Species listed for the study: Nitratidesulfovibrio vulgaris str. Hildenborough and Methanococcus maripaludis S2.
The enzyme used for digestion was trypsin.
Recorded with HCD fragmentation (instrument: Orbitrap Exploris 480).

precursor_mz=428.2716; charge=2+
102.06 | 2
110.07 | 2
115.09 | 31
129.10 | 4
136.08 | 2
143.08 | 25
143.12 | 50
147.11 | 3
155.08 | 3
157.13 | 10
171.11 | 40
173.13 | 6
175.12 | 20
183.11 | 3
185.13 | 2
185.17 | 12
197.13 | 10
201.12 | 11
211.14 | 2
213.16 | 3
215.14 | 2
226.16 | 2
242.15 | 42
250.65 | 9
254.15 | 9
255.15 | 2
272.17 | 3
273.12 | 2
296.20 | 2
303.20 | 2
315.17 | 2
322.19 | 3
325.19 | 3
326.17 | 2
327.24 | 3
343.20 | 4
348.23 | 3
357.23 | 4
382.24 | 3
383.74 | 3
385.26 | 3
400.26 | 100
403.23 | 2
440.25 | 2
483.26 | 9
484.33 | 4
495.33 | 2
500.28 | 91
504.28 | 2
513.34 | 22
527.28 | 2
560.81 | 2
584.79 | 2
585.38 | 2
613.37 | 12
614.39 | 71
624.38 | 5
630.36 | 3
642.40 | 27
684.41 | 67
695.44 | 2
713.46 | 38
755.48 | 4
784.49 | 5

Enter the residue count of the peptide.
It has 9 residues.

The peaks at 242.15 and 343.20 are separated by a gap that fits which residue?
The residue mass of threonine (T) is 101.05, which matches the gap of 101.05.

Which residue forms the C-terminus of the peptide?
K, lysine.

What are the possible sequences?
AAVTIPGVK (prob. 0.99)

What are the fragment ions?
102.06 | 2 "?"
110.07 | 2 "?"
115.09 | 31 "a2"
129.10 | 4 "y1-H2O"
136.08 | 2 "?"
143.08 | 25 "b2"
143.12 | 50 "internal AV-CO"
147.11 | 3 "y1"
155.08 | 3 "internal PG"
157.13 | 10 "?"
171.11 | 40 "internal AV"
173.13 | 6 "internal VT-CO"
175.12 | 20 "?"
183.11 | 3 "internal VT-H2O"
185.13 | 2 "?"
185.17 | 12 "?"
197.13 | 10 "internal TI-H2O"
201.12 | 11 "internal VT"
211.14 | 2 "internal IP"
213.16 | 3 "?"
215.14 | 2 "internal TI"
226.16 | 2 "?"
242.15 | 42 "b3"
250.65 | 9 "?"
254.15 | 9 "internal PGV"
255.15 | 2 "?"
272.17 | 3 "?"
273.12 | 2 "?"
296.20 | 2 "?"
303.20 | 2 "y3"
315.17 | 2 "?"
322.19 | 3 "?"
325.19 | 3 "b4-H2O"
326.17 | 2 "?"
327.24 | 3 "?"
343.20 | 4 "b4"
348.23 | 3 "y7-H2O^2"
357.23 | 4 "y7^2"
382.24 | 3 "y4-H2O"
383.74 | 3 "y8-H2O^2"
385.26 | 3 "?"
400.26 | 100 "y4"
403.23 | 2 "?"
440.25 | 2 "?"
483.26 | 9 "?"
484.33 | 4 "?"
495.33 | 2 "?"
500.28 | 91 "?"
504.28 | 2 "?"
513.34 | 22 "y5"
527.28 | 2 "?"
560.81 | 2 "?"
584.79 | 2 "?"
585.38 | 2 "?"
613.37 | 12 "?"
614.39 | 71 "y6"
624.38 | 5 "?"
630.36 | 3 "?"
642.40 | 27 "?"
684.41 | 67 "?"
695.44 | 2 "y7-H2O"
713.46 | 38 "y7"
755.48 | 4 "?"
784.49 | 5 "y8"

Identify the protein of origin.
Formylmethanofuran--tetrahydromethanopterin formyltransferase (ftr, Q6LWU5, Methanococcus maripaludis), residues 272 to 280.

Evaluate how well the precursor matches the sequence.
m/z calculated: 428.2686. Resulting error: +7.1 ppm.

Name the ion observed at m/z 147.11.
m/z 147.11 corresponds to y1, i.e. the last residue (K), charge 1+.

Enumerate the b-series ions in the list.
b2, b3 and b4.